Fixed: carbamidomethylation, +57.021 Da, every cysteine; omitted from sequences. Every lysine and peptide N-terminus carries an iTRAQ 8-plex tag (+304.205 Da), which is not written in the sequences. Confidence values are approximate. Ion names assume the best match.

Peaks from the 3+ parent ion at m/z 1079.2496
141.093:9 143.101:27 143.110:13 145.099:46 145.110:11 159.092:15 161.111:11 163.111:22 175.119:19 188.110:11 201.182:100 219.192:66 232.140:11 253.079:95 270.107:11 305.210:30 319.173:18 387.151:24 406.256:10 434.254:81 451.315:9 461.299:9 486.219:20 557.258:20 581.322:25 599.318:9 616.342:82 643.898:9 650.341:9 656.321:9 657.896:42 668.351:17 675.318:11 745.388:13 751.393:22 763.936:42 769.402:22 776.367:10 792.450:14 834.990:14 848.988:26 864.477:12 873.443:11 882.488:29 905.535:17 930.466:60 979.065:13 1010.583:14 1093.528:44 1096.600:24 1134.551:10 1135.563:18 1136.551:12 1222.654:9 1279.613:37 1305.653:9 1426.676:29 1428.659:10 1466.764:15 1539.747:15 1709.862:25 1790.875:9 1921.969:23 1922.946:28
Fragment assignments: 175.12 -> y1; 232.14 -> y2; 319.17 -> y3; 616.34 -> y6; 745.39 -> y7; 873.44 -> y8; 930.47 -> y9; 1093.53 -> y10; 1279.61 -> y11; 1426.68 -> y12; 1539.75 -> y13; 1709.86 -> y15; 1921.97 -> y17; 434.25 -> b1; 581.32 -> b2; 668.35 -> b3; 769.40 -> b4; 882.49 -> b5; 657.90 -> b6++; 763.94 -> b8++; 792.45 -> b9++; 848.99 -> b10++; 905.54 -> b11++; 979.07 -> b12++; 599.32 -> y6-NH3; 650.34 -> b3-H2O; 751.39 -> b4-H2O; 864.48 -> b5-H2O; 406.26 -> a1; 270.11 -> PDG internal; 159.09 -> W immonium
Sequence: EFSTIKPDGLLFWYGQEPTVSGR 99%
Modified residues: only the fixed ones; Elemental formula: C136[13C]14H227N35[15N]2O42; Monoisotopic mass: 3234.7175 Da; Mass error: +2.9 ppm; Matched intensity: 52%; Measured neutral mass: 3234.727 Da; Stretches of unproven order: P7-D8, P18-V20

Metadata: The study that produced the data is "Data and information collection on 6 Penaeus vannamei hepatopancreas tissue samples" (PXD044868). Origin (species): Penaeus vannamei. Recorded for this sample: material: hepatopancreas; treatment: white spot syndrome virus infection; time: 12 h post infection. Proteins were subjected to digestion with trypsin. The experiment used Q Exactive HF as its mass spectrometer.